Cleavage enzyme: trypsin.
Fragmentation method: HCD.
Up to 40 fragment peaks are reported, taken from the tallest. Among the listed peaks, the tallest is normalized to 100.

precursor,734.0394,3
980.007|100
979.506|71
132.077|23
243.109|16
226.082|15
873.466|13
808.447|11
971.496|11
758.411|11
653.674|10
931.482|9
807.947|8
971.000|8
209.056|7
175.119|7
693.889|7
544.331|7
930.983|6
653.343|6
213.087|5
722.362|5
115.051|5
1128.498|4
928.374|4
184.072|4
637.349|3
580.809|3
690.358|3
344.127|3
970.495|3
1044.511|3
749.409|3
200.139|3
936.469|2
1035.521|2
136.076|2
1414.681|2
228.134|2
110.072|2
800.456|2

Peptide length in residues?
A total of 19 residues.

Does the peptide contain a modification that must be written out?
The answer is no.

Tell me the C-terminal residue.
The residue is arginine (R).

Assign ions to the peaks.
110.07 immonium H | 175.12 y1 | 213.09 int. PD | 226.08 b2-17 | 243.11 b2 | 344.13 int. PDM | 544.33 y4 | 580.81 y10^2+ | 637.35 y11^2+ | 653.34 y17^3+ | 653.67 y17^3+ 13C | 693.89 y12^2+ | 749.41 y13-18^2+ | 758.41 y13^2+ | 807.95 y14^2+ | 808.45 y14^2+ 13C | 873.47 y15^2+ | 930.98 y16^2+ | 931.48 y16^2+ 13C | 970.50 y17-18^2+ | 971.00 y17-17^2+ | 971.50 y17-17^2+ 13C | 979.51 y17^2+ | 980.01 y17^2+ 13C | 1044.51 y9-17

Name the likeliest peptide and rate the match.
NQPDMVELLVHHGADVNRR, confident